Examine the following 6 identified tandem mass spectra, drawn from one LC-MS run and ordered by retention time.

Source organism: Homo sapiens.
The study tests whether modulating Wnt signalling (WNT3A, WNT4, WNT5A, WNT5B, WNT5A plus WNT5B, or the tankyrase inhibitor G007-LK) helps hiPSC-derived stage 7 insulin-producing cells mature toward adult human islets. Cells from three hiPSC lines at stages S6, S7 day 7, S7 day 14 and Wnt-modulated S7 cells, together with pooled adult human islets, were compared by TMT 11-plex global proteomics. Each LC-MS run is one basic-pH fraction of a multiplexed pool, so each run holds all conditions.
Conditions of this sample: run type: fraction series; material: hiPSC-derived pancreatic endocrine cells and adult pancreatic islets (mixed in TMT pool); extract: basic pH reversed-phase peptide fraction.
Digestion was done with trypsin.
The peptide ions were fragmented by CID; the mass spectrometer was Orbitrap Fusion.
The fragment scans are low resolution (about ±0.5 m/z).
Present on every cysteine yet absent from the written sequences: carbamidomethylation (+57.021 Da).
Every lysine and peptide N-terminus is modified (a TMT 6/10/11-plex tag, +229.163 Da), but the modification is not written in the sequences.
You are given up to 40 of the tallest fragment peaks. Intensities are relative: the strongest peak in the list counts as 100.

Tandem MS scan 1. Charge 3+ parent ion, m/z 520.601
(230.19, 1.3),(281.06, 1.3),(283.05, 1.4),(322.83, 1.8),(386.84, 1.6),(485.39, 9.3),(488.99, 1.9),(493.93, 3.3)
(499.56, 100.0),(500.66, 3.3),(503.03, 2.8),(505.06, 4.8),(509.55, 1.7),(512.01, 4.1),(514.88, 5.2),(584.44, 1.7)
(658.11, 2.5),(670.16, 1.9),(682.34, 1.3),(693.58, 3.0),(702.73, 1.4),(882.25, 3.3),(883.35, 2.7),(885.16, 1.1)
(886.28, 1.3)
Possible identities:
- REEM[Oxidation]VNYFAR, fairly high, 90%
Elemental formula: C65[13C]4H107N18[15N]O20S | Monoisotopic mass: 1558.7765 Da | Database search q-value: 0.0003 | Measured neutral mass: 1558.781 Da
Peak labels:
(230.19, 1.3) = ?,(281.06, 1.3) = ?,(283.05, 1.4) = ?,(322.83, 1.8) = ?,(386.84, 1.6) = ?,(485.39, 9.3) = ?,(488.99, 1.9) = ?,(493.93, 3.3) = b6-H2O²⁺
(499.56, 100.0) = ?,(500.66, 3.3) = ?,(503.03, 2.8) = b6²⁺,(505.06, 4.8) = ?,(509.55, 1.7) = ?,(512.01, 4.1) = ?,(514.88, 5.2) = ?,(584.44, 1.7) = ?
(658.11, 2.5) = b8²⁺,(670.16, 1.9) = ?,(682.34, 1.3) = ?,(693.58, 3.0) = b9²⁺,(702.73, 1.4) = ?,(882.25, 3.3) = ?,(883.35, 2.7) = ?,(885.16, 1.1) = ?
(886.28, 1.3) = ?

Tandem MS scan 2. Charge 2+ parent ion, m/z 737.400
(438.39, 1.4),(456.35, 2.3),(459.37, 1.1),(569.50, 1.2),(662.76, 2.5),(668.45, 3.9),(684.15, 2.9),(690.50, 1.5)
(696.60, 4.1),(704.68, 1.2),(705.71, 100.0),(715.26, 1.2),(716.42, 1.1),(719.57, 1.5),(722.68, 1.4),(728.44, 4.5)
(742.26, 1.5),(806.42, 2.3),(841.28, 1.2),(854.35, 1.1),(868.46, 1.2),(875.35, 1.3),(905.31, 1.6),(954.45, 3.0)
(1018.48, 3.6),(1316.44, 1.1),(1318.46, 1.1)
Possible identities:
- TQM[Oxidation]AEVLPSPR, fairly high, 90%
Elemental formula: C60[13C]4H109N16[15N]O20S | Monoisotopic mass: 1472.7860 Da | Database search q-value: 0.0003 | Measured neutral mass: 1472.785 Da
Peak labels:
(438.39, 1.4) = ?,(456.35, 2.3) = y4,(459.37, 1.1) = ?,(569.50, 1.2) = ?,(662.76, 2.5) = ?,(668.45, 3.9) = y6,(684.15, 2.9) = ?,(690.50, 1.5) = ?
(696.60, 4.1) = ?,(704.68, 1.2) = ?,(705.71, 100.0) = ?,(715.26, 1.2) = ?,(716.42, 1.1) = ?,(719.57, 1.5) = ?,(722.68, 1.4) = ?,(728.44, 4.5) = prec-H2O²⁺
(742.26, 1.5) = ?,(806.42, 2.3) = b5,(841.28, 1.2) = ?,(854.35, 1.1) = ?,(868.46, 1.2) = ?,(875.35, 1.3) = ?,(905.31, 1.6) = ?,(954.45, 3.0) = ?
(1018.48, 3.6) = b7,(1316.44, 1.1) = ?,(1318.46, 1.1) = ?

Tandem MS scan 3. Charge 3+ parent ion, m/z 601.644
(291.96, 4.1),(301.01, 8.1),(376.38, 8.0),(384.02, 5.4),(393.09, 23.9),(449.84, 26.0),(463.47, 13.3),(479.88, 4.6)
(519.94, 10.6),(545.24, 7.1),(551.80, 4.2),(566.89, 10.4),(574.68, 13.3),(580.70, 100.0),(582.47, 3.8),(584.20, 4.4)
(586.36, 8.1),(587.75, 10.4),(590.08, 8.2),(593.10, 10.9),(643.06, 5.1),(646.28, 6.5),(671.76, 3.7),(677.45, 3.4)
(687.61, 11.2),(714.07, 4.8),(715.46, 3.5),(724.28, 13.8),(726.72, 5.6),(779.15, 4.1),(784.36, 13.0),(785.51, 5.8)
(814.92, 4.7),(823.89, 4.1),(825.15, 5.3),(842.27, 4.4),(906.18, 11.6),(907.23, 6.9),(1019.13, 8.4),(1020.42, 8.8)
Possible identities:
- M[Oxidation]GPDMELPSHSK, fairly high, 85%
- MGPDM[Oxidation]ELPSHSK, very low, 10%
Positional isomers that this scan does not fully resolve.
Elemental formula: C71[13C]8H129N17[15N]2O24S2 | Monoisotopic mass: 1801.9108 Da | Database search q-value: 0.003 | Measured neutral mass: 1801.910 Da
Peak labels, taking the likeliest candidate:
(291.96, 4.1) = ?,(301.01, 8.1) = y3²⁺,(376.38, 8.0) = y1,(384.02, 5.4) = ?,(393.09, 23.9) = y5²⁺,(449.84, 26.0) = ?,(463.47, 13.3) = y2,(479.88, 4.6) = ?
(519.94, 10.6) = ?,(545.24, 7.1) = ?,(551.80, 4.2) = ?,(566.89, 10.4) = ?,(574.68, 13.3) = ?,(580.70, 100.0) = ?,(582.47, 3.8) = y3-H2O,(584.20, 4.4) = ?
(586.36, 8.1) = ?,(587.75, 10.4) = ?,(590.08, 8.2) = ?,(593.10, 10.9) = ?,(643.06, 5.1) = ?,(646.28, 6.5) = b4,(671.76, 3.7) = ?,(677.45, 3.4) = ?
(687.61, 11.2) = y4,(714.07, 4.8) = ?,(715.46, 3.5) = ?,(724.28, 13.8) = ?,(726.72, 5.6) = ?,(779.15, 4.1) = ?,(784.36, 13.0) = y5,(785.51, 5.8) = y5 13C
(814.92, 4.7) = ?,(823.89, 4.1) = ?,(825.15, 5.3) = ?,(842.27, 4.4) = ?,(906.18, 11.6) = b6,(907.23, 6.9) = b6 13C,(1019.13, 8.4) = ?,(1020.42, 8.8) = ?

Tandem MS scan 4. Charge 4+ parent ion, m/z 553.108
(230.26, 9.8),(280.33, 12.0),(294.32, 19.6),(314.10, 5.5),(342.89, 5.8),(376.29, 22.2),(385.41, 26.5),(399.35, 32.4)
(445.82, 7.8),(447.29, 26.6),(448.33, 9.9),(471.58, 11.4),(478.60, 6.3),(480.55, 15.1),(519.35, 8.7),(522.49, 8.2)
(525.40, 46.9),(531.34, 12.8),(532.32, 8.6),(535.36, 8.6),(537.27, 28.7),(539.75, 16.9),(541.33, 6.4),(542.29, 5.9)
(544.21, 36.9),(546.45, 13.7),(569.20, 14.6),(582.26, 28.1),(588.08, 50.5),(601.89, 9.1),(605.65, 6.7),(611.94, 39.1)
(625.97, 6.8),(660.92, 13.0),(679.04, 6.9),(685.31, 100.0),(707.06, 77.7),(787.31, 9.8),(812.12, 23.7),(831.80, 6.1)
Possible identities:
- KPIPLENPKEK, high, 99%
Elemental formula: C91[13C]16H181N19[15N]4O25 | Monoisotopic mass: 2208.4017 Da | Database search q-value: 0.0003 | Measured neutral mass: 2208.403 Da
Peak labels:
(230.26, 9.8) = ?,(280.33, 12.0) = ?,(294.32, 19.6) = b1²⁺,(314.10, 5.5) = ?,(342.89, 5.8) = b2²⁺,(376.29, 22.2) = y1,(385.41, 26.5) = ?,(399.35, 32.4) = b3²⁺
(445.82, 7.8) = ?,(447.29, 26.6) = ?,(448.33, 9.9) = ?,(471.58, 11.4) = ?,(478.60, 6.3) = ?,(480.55, 15.1) = y4²⁺,(519.35, 8.7) = ?,(522.49, 8.2) = ?
(525.40, 46.9) = ?,(531.34, 12.8) = ?,(532.32, 8.6) = ?,(535.36, 8.6) = ?,(537.27, 28.7) = y5²⁺,(539.75, 16.9) = ?,(541.33, 6.4) = ?,(542.29, 5.9) = ?
(544.21, 36.9) = ?,(546.45, 13.7) = ?,(569.20, 14.6) = b6²⁺ or b9³⁺,(582.26, 28.1) = ?,(588.08, 50.5) = ?,(601.89, 9.1) = y6²⁺,(605.65, 6.7) = ?,(611.94, 39.1) = ?
(625.97, 6.8) = b7²⁺,(660.92, 13.0) = ?,(679.04, 6.9) = ?,(685.31, 100.0) = ?,(707.06, 77.7) = y8²⁺,(787.31, 9.8) = ?,(812.12, 23.7) = y10²⁺,(831.80, 6.1) = ?

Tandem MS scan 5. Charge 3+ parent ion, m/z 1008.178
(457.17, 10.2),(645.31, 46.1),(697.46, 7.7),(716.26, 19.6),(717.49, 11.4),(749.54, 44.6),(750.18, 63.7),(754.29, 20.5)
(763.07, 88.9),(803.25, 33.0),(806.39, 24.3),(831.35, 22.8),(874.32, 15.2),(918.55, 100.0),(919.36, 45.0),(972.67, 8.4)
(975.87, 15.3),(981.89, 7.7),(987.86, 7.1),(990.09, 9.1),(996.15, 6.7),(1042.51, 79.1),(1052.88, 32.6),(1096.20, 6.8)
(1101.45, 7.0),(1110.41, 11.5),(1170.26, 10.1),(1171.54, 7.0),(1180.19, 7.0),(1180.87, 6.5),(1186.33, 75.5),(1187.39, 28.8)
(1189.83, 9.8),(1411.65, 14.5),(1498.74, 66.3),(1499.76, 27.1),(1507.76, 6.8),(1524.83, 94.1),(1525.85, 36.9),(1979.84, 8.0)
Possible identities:
- APATFNSPGNPQLPGSSQPAASAPSSAAGR, fairly high, 90%
Elemental formula: C126[13C]4H205N38[15N]O44 | Monoisotopic mass: 3021.5107 Da | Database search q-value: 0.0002 | Measured neutral mass: 3021.512 Da
Peak labels:
(457.17, 10.2) = ?,(645.31, 46.1) = y7,(697.46, 7.7) = ?,(716.26, 19.6) = y8,(717.49, 11.4) = ?,(749.54, 44.6) = ?,(750.18, 63.7) = y17²⁺,(754.29, 20.5) = ?
(763.07, 88.9) = b13²⁺,(803.25, 33.0) = y9,(806.39, 24.3) = y18²⁺,(831.35, 22.8) = b6,(874.32, 15.2) = y10,(918.55, 100.0) = b7,(919.36, 45.0) = b7 13C,(972.67, 8.4) = ?
(975.87, 15.3) = y21²⁺,(981.89, 7.7) = b18-H2O²⁺,(987.86, 7.1) = ?,(990.09, 9.1) = ?,(996.15, 6.7) = ?,(1042.51, 79.1) = y12,(1052.88, 32.6) = y23²⁺,(1096.20, 6.8) = ?
(1101.45, 7.0) = b21-H2O²⁺,(1110.41, 11.5) = b21²⁺,(1170.26, 10.1) = y13,(1171.54, 7.0) = ?,(1180.19, 7.0) = ?,(1180.87, 6.5) = ?,(1186.33, 75.5) = b10,(1187.39, 28.8) = b10 13C
(1189.83, 9.8) = b23²⁺,(1411.65, 14.5) = b12,(1498.74, 66.3) = y17,(1499.76, 27.1) = y17 13C,(1507.76, 6.8) = b13-NH3,(1524.83, 94.1) = b13,(1525.85, 36.9) = b13 13C,(1979.84, 8.0) = ?

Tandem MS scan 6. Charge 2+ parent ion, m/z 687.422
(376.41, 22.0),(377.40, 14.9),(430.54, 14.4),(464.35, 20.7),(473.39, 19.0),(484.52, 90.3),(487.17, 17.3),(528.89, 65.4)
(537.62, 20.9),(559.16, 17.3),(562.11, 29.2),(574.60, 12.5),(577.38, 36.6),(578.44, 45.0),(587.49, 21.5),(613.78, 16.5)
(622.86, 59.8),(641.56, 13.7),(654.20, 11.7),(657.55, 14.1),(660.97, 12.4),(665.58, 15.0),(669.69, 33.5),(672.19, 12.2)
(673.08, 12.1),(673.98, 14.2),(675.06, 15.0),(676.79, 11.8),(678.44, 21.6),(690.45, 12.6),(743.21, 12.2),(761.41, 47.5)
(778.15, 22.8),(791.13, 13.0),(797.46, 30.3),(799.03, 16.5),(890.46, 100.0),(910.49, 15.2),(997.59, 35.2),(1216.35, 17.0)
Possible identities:
- FSIIAEPLVR, high, 99%
Elemental formula: C62[13C]4H109N14[15N]O16 | Monoisotopic mass: 1372.8281 Da | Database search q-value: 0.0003 | Measured neutral mass: 1372.829 Da
Peak labels:
(376.41, 22.0) = ?,(377.40, 14.9) = ?,(430.54, 14.4) = ?,(464.35, 20.7) = b2,(473.39, 19.0) = ?,(484.52, 90.3) = y4,(487.17, 17.3) = ?,(528.89, 65.4) = ?
(537.62, 20.9) = ?,(559.16, 17.3) = b3-H2O,(562.11, 29.2) = ?,(574.60, 12.5) = ?,(577.38, 36.6) = b3,(578.44, 45.0) = ?,(587.49, 21.5) = ?,(613.78, 16.5) = ?
(622.86, 59.8) = ?,(641.56, 13.7) = ?,(654.20, 11.7) = ?,(657.55, 14.1) = ?,(660.97, 12.4) = ?,(665.58, 15.0) = ?,(669.69, 33.5) = ?,(672.19, 12.2) = ?
(673.08, 12.1) = ?,(673.98, 14.2) = ?,(675.06, 15.0) = ?,(676.79, 11.8) = ?,(678.44, 21.6) = prec-H2O²⁺,(690.45, 12.6) = b4,(743.21, 12.2) = ?,(761.41, 47.5) = b5
(778.15, 22.8) = ?,(791.13, 13.0) = ?,(797.46, 30.3) = y7,(799.03, 16.5) = ?,(890.46, 100.0) = b6,(910.49, 15.2) = y8,(997.59, 35.2) = y9,(1216.35, 17.0) = ?